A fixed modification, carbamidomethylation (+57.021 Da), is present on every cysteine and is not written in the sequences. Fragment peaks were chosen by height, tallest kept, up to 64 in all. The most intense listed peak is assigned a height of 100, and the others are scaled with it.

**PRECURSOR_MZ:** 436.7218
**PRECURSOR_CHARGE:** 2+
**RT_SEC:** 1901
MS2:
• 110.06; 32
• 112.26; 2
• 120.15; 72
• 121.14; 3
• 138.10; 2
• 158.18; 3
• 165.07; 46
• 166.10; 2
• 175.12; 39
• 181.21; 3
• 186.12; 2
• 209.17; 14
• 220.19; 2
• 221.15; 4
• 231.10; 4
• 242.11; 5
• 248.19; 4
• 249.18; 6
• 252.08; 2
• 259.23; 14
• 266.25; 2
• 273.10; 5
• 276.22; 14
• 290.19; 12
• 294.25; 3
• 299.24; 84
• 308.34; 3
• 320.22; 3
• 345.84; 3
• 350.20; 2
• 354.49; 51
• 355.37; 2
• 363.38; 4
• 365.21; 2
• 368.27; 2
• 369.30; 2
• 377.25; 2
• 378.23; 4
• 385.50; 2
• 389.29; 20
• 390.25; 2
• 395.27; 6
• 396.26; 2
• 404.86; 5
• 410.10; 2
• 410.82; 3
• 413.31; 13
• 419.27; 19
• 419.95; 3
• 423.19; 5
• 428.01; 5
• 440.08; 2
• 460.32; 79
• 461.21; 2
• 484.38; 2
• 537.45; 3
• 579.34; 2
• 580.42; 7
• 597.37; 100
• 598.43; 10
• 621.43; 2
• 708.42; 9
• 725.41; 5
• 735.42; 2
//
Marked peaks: imm(H) 110.06, y1-NH3 158.18, y1 175.12, a2 248.19, b2-NH3 259.23, b2 276.22, y2 290.19, y5(2+) 299.24, y3 389.29, y3 isotope 390.25, b3-H2O 395.27, b3 413.31, y4 460.32, y4 isotope 461.21, b4 484.38, y5-H2O 579.34, y5-NH3 580.42, y5 597.37, y5 isotope 598.43, y6-NH3 708.42, y6 725.41
Top hit: FQHAVDR
Match confidence: confident, 99%
Formula: C38H57N13O11
Error: -1.1 ppm
Measured neutral mass: 871.429 Da
Order not shown by the fragments: none

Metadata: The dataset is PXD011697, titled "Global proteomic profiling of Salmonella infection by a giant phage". Recorded for this sample: organism: Salmonella enterica serovar Typhimurium; material: cells; medium: M9CA medium with glucose. Peptides were generated by digestion with trypsin. The instrument used was Orbitrap Fusion Lumos. Fragment tolerance: 0.5 m/z.